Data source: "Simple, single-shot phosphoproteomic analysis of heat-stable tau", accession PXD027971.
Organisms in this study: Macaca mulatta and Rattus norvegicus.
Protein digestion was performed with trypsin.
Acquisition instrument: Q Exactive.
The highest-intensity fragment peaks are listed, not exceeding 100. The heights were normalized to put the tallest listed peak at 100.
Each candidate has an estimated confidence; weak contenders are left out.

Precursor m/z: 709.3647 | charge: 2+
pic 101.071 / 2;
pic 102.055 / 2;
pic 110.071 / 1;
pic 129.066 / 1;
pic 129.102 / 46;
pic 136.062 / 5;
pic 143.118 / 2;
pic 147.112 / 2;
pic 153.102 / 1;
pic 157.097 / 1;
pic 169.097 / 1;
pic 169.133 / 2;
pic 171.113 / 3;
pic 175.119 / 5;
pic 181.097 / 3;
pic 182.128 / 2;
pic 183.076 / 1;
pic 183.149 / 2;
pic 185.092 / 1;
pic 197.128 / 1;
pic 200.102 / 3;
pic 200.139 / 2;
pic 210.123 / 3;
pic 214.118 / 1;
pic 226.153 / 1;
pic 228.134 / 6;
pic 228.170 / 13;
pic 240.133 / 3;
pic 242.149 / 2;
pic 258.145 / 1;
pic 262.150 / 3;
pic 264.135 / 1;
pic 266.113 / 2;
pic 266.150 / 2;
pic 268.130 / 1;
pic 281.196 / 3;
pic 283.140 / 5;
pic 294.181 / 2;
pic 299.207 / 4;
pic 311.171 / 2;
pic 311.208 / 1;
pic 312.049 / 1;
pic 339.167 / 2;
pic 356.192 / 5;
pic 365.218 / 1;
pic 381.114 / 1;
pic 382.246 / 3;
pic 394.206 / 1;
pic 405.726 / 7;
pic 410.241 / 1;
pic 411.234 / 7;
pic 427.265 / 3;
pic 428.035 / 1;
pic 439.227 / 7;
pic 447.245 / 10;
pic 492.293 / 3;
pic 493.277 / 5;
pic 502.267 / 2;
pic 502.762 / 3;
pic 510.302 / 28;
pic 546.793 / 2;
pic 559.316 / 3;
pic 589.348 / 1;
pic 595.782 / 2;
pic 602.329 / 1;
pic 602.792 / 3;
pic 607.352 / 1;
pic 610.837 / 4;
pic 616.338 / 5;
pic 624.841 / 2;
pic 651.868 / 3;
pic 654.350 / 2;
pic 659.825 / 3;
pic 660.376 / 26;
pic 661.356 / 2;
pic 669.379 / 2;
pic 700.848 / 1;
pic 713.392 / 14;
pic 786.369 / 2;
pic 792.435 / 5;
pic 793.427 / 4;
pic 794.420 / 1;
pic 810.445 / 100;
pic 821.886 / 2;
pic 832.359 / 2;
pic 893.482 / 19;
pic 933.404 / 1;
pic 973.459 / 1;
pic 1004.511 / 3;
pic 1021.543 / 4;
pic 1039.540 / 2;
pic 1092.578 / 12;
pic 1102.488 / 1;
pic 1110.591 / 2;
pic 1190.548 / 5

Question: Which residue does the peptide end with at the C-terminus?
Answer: Arginine (R).

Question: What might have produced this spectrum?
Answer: VKAQT[+79.9663]PPGPSLSR
Confidence: almost certain

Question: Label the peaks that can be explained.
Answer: y1 at 175.119; y2 at 262.150; y5 at 559.316; y6 at 616.338; y7 at 713.392; y8 at 810.445; y8^2+ at 405.726; y11 at 1190.548; y11^2+ at 595.782; y12^2+ at 659.825; b2 at 228.170; b3 at 299.207; b4 at 427.265; y8-H2O at 792.435; y9-H3PO4 at 893.482; y9-H3PO4^2+ at 447.245; y10-H3PO4 at 1021.543; y10-NH3 at 1102.488; y11-H3PO4 at 1092.578; y11-H3PO4^2+ at 546.793; y12-H3PO4^2+ at 610.837; b3-H2O at 281.196; b4-NH3 at 410.241; b5-H3PO4 at 510.302; b6-H3PO4 at 607.352; parent-H3PO4^2+ at 660.376; parent-NH3^2+ at 700.848; PS-CO internal at 157.097; PS internal at 185.092; AQ internal at 200.102; KA internal at 200.139; PGPS internal at 339.167; AQT[+79.9663] internal at 381.114; Q immonium at 101.071

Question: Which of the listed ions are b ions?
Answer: b2, b3 and b4.

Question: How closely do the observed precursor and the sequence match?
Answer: Theoretical m/z 709.3636; mass error +1.6 ppm.

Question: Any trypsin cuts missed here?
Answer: Yes, 1; the enzyme did not cut after K2.

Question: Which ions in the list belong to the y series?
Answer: y1, y2, y5, y6, y7, y8, y11 and y12.